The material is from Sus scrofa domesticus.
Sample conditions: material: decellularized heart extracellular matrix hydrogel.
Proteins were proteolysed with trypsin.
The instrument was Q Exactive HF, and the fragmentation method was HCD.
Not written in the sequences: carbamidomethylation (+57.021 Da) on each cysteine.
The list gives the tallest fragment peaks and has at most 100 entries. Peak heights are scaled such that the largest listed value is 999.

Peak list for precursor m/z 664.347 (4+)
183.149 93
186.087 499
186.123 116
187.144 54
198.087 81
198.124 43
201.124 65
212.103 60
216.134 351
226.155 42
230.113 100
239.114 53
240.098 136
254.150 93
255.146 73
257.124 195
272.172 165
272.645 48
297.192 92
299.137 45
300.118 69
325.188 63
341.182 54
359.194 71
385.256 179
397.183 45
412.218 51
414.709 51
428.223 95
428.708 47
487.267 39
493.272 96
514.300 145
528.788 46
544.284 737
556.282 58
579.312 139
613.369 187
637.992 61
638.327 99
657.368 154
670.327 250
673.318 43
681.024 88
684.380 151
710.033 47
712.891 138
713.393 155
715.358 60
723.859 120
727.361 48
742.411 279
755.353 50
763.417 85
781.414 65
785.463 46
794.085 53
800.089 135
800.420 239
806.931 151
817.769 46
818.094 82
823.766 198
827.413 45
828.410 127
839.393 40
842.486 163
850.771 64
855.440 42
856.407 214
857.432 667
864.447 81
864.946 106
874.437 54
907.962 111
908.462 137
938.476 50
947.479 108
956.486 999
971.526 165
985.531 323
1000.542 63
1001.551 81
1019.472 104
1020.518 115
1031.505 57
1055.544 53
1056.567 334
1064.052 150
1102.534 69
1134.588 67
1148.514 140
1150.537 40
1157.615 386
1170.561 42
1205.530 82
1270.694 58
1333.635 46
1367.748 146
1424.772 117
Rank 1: NAAGTISKPSDSTGPITAKDEVELPR
Confidence: 99%
PTMs: none; Monoisotopic mass: 2653.3559 Da; Backbone bonds with an ion: 21 of 25; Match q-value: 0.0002; Residues whose order the peaks leave open: N1-A2, G4-I6, S7-K8
Fragment ions: b2 186.087 | int SK-18 198.124 | int IS 201.124 | int AGT-18 212.103 | int SK 216.134 | int KP 226.155 | int AGT 230.113 | b3-18 239.114 | b3-17 240.098 | y2-17 255.146 | b3 257.124 | y2 272.172 | int PSD 300.118 | int GTIS 359.194 | y3 385.256 | b5-18 397.183 | b9-17^2+ 412.218 | y8^2+ 493.272 | y4 514.300 | y9^2+ 528.788 | y10^2+ 579.312 | y5 613.369 | y18^3+ 637.992 | b20^3+ 638.327 | y12^2+ 684.380 | y13^2+ 712.891 | y13^2+ iso1 713.393 | y6 742.411 | y14^2+ 763.417 | y23^3+ 800.089 | y23^3+ iso1 800.420 | y15^2+ 806.931 | y24^3+ 823.766 | b25^3+ 827.413 | y16-18^2+ 855.440 | y7 857.432 | y16^2+ 864.447 | y16^2+ iso1 864.946 | y17^2+ 907.962 | y17^2+ iso1 908.462 | y18-18^2+ 947.479 | y18^2+ 956.486 | y8 985.531 | y20-17^2+ 1055.544 | y9 1056.567 | y20^2+ 1064.052 | y10 1157.615 | y11 1270.694 | y12 1367.748 | y13 1424.772